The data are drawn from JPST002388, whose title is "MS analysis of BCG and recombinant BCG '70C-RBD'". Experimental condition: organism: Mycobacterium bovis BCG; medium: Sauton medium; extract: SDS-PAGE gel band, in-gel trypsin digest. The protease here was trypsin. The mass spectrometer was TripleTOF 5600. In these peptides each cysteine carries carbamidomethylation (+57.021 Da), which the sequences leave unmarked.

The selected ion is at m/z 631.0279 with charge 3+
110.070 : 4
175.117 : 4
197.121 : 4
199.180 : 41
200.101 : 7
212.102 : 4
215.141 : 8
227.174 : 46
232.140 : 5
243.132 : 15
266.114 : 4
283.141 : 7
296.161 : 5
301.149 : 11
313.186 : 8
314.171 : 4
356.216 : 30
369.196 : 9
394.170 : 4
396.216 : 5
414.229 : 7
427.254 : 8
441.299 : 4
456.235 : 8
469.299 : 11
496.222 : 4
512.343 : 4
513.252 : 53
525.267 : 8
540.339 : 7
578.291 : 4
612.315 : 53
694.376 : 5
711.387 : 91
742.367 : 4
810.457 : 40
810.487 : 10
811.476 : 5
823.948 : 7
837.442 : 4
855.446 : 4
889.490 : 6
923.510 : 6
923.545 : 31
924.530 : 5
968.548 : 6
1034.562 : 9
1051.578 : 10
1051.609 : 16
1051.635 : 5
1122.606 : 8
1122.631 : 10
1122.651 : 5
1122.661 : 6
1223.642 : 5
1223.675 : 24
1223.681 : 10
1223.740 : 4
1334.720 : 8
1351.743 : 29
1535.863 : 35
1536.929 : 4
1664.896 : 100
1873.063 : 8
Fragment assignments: y1+ +R (175.117), y2+ +G (232.140), y3+ +H (369.196), y4+ +S (456.235), y5+ +G (513.252), y6+ +V (612.315), y7+ +V (711.387), y8+ +V (810.457), y9+ +L (923.545), y10+ +Q (1051.609), y11+ +A (1122.631), y12+ +T (1223.681), y13+ +Q (1351.743), y15+ +LA (1535.863), y16+ +E (1664.896), y17++ +L (889.490), b2+ +LL (227.174), b3+ +E (356.216), b4+ +L (469.299), b5+ +A (540.339), b9+ (968.548), y5-NH3+ (496.222), y10-NH3+ (1034.562), y13-NH3+ (1334.720), y16-H2O++ (823.948), a2+ (199.180), a4+ (441.299), a5+ (512.343), int AQ (200.101), int LE-CO (215.141), int LE (243.132), int AQT-H2O (283.141), int ELA-H2O (296.161), int AQT (301.149), int LAQ (313.186), int ELA (314.171), int LAQT (414.229), int LELA (427.254), H immonium (110.070)
First choice: LLELAQTAQLVVVGSHGR, 99%
Precursor error: -3.6 ppm
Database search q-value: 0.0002
Precursor neutral mass: 1890.062 Da